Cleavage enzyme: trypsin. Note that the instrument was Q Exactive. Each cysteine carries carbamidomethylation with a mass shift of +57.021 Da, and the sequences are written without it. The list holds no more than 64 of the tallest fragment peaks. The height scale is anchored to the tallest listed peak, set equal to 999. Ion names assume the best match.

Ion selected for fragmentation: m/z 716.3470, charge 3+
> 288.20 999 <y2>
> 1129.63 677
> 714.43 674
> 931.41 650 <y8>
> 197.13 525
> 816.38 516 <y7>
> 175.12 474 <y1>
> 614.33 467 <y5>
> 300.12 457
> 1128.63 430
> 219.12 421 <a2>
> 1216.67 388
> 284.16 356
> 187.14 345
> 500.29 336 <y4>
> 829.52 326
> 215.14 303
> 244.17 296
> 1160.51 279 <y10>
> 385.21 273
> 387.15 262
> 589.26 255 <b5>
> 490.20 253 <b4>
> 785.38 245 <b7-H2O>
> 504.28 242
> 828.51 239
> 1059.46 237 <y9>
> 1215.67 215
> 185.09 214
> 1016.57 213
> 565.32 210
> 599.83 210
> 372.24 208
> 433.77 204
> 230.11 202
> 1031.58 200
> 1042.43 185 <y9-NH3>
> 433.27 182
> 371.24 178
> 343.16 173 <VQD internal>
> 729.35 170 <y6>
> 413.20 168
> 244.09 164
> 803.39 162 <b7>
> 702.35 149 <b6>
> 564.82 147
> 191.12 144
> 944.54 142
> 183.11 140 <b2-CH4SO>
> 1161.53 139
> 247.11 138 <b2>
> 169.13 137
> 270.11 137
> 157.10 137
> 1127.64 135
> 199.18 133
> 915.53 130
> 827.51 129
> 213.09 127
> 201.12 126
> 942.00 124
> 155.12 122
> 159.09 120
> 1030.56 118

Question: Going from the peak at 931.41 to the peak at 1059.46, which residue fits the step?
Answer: The interval measures 128.05 and matches glutamine (Q), residue mass 128.06.

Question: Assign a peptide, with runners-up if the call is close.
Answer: M(+15.99)VQDVLTLATQDSDNPDLR (secure, 99%)

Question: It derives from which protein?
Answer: Clathrin/coatomer adaptor adaptin-like N-terminal domain-containing protein (PANT1444_LOCUS19258, A0A7S0NE38), residues 536 to 554.

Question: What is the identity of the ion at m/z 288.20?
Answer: The ion at m/z 288.20 is y2, corresponding to the last 2 residues (LR), charge 1+.

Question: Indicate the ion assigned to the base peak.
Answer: The identity of the m/z 288.20 peak is y2: the last 2 residues (LR), charge 1+.